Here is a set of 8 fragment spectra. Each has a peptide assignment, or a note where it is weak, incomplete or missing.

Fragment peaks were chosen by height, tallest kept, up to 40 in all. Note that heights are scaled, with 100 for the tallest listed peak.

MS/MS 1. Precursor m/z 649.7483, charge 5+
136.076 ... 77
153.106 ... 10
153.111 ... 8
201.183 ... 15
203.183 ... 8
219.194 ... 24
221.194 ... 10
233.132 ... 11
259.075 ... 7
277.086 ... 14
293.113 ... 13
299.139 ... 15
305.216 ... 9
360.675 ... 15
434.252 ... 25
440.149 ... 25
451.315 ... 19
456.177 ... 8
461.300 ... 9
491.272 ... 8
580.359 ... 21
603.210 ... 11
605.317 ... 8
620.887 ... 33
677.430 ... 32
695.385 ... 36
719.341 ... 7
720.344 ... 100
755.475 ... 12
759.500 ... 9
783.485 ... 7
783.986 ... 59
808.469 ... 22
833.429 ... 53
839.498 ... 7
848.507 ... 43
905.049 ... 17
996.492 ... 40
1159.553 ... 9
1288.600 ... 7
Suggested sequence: (+304.21)-EGNDLYYEM(+15.99)IEGGVIK(+304.21)IDEK(+304.21) at M+1 (very high, 99%)
Explained intensity: 83%
Peak identities:
- 136.076: imm. Y
- 259.075: int EM(+15.99)-H2O
- 277.086: int EM(+15.99)
- 293.113: int YE
- 305.216: tag ion
- 434.252: b1
- 440.149: int YEM(+15.99)
- 451.315: y1
- 456.177: int YYE
- 491.272: b2
- 580.359: y2
- 603.210: int YYEM(+15.99)
- 605.317: b3
- 620.887: y5^2+
- 677.430: y6^2+
- 695.385: y3
- 720.344: b4
- 755.475: y8^2+
- 783.986: y9^2+
- 808.469: y4
- 833.429: b5
- 839.498: y10-H2O^2+
- 848.507: y10^2+
- 905.049: y11^2+
- 996.492: b6
- 1159.553: b7
- 1288.600: b8

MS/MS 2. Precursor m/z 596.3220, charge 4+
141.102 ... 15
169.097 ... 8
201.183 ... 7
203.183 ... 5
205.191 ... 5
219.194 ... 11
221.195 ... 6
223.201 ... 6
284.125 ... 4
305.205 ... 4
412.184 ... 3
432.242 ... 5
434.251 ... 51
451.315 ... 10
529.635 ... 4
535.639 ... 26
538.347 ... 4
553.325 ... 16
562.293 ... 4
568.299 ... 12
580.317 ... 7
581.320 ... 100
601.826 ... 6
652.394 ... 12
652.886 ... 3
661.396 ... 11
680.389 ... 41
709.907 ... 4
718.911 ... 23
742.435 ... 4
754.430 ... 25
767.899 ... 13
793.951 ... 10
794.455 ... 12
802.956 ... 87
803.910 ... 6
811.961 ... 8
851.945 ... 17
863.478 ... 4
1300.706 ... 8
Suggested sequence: (+304.21)-EFVPADQIRLS(+79.97)FGSK(+304.21) (high, 95%)
Mass error: -0.7 ppm
Explained intensity: 75%
Peak identities:
- 141.102: int PA-CO
- 169.097: int PA
- 284.125: int PAD
- 412.184: int PADQ
- 434.251: b1
- 451.315: y1
- 538.347: y2
- 553.325: a2
- 568.299: y12^3+
- 581.320: b2
- 652.394: a3
- 661.396: y9-H3PO4^2+
- 680.389: b3
- 718.911: y10-H3PO4^2+
- 742.435: y4
- 754.430: y11-H3PO4^2+
- 767.899: y10^2+
- 802.956: y12-H3PO4^2+
- 851.945: y12^2+

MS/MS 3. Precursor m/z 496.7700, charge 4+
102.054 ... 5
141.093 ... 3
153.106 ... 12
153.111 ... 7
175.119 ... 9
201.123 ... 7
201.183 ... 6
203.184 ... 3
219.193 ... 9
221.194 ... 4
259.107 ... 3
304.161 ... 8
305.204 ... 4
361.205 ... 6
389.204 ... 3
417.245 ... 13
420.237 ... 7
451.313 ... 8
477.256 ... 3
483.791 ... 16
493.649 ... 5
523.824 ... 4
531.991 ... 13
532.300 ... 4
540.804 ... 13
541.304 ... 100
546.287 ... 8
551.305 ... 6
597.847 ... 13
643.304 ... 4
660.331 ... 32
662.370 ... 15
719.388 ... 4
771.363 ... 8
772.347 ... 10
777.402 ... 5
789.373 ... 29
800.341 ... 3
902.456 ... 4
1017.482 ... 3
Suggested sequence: (+304.21)-DGGK(+304.21)DIENELER at M+1 (very high, 99%)
Explained intensity: 70%
Peak identities:
- 102.054: imm. E
- 175.119: y1
- 304.161: y2
- 417.245: y3
- 420.237: b1
- 477.256: b2
- 483.791: b4^2+
- 532.300: b5-H2O^2+
- 541.304: b5^2+
- 546.287: y4
- 597.847: b6^2+
- 643.304: y5-NH3
- 660.331: y5
- 662.370: b7^2+
- 719.388: b8^2+
- 771.363: y6-H2O
- 772.347: y6-NH3
- 789.373: y6
- 902.456: y7
- 1017.482: y8

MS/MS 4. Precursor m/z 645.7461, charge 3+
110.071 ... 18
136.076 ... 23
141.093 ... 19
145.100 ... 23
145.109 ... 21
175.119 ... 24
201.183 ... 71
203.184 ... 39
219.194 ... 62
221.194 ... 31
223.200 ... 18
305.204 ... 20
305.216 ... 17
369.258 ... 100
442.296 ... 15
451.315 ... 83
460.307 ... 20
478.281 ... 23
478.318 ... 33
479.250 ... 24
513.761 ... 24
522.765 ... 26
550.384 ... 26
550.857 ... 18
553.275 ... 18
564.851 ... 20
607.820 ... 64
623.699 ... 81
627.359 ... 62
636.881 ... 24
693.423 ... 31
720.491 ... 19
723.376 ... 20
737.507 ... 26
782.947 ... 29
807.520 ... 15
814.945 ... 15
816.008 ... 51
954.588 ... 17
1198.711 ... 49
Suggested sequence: (+304.21)-K(+304.21)PFFSGLVK(+304.21) (very high, 99%)
Mass error: +2.2 ppm
Explained intensity: 32%
Peak identities:
- 305.216: tag ion
- 369.258: b1^2+
- 451.315: y1
- 550.384: y2
- 564.851: b4^2+
- 636.881: b6^2+
- 693.423: b7^2+
- 720.491: y4
- 737.507: b1
- 807.520: y5
- 954.588: y6
- 1198.711: y8

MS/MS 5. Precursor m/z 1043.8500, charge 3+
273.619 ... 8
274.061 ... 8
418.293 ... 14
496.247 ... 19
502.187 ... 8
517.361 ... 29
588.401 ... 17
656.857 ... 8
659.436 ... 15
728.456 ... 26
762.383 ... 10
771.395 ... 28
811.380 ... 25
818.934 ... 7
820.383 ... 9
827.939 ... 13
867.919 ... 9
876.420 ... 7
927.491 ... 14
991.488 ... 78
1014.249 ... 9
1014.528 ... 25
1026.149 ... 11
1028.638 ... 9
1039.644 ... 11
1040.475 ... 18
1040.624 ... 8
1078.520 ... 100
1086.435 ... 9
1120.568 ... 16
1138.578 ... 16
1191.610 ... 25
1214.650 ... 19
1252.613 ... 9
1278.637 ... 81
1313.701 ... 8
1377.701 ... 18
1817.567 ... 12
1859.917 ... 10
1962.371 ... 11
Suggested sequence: none found

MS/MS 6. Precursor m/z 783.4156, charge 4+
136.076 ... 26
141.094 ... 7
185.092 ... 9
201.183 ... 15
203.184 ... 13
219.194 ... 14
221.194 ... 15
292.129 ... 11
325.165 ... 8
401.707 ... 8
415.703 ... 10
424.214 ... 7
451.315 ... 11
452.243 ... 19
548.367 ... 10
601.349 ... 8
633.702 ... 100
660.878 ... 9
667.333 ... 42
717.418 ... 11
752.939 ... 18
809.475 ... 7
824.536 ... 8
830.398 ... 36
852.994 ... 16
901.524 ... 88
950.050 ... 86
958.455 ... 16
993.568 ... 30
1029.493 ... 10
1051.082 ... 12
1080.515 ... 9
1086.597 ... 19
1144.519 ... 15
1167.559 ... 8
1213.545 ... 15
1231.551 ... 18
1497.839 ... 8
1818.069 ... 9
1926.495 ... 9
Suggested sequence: (+304.21)-M(+15.99)SQYQADSPPSLALQQQIDRTK(+304.21) at M+1 (very high, 99%)
Explained intensity: 82%
Peak identities:
- 136.076: imm. Y
- 185.092: int SP
- 292.129: int QY
- 451.315: y1
- 452.243: b1
- 601.349: y13^3+
- 633.702: y14^3+
- 660.878: y8^2+
- 667.333: b3
- 717.418: y9^2+
- 752.939: y10^2+
- 809.475: y11^2+
- 830.398: b4
- 852.994: y12^2+
- 901.524: y13^2+
- 950.050: y14^2+
- 958.455: b5
- 993.568: y15^2+
- 1029.493: b6
- 1051.082: y16^2+
- 1080.515: b7-CH4SO
- 1086.597: y17^2+
- 1144.519: b7
- 1167.559: b8-CH4SO
- 1213.545: b8-H2O
- 1231.551: b8

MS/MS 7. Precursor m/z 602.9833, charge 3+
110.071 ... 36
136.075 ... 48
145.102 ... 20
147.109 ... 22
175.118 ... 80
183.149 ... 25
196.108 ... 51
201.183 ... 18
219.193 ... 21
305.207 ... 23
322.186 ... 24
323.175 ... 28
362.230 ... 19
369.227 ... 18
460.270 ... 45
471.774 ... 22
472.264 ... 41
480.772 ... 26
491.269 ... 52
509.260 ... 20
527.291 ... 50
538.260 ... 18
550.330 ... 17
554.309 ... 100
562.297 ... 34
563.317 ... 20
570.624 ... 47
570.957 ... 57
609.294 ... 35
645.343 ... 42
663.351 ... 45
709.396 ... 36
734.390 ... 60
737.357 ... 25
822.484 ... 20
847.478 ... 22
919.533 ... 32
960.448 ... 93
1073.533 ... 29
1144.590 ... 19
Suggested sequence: (+304.21)-FLT(+79.97)TLLMIEWR (low, 50%); alternatively (+304.21)-FLTT(+79.97)LLMIEWR (very low, 35%)
Localization is not certain.
Peak identities under the best match:
- 175.118: y1
- 471.774: y7-H2O^2+
- 472.264: y7-NH3^2+
- 480.772: y7^2+
- 734.390: y5
- 847.478: y6
- 1144.590: y9-H3PO4

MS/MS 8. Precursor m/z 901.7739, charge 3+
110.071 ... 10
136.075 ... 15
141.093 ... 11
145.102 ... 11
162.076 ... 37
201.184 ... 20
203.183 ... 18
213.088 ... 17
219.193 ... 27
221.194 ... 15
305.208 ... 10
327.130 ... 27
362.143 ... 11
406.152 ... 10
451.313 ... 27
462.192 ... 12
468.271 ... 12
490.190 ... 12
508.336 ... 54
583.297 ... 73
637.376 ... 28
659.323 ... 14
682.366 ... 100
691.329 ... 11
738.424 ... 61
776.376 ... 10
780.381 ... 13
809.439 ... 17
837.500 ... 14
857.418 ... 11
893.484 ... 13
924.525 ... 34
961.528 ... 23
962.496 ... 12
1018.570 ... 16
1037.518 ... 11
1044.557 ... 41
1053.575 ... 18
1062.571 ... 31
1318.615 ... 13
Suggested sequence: unknown

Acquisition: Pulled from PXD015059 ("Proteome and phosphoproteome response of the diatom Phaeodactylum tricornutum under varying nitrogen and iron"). Sample source (organism): Phaeodactylum tricornutum. These spectra were measured on LTQ Orbitrap Velos.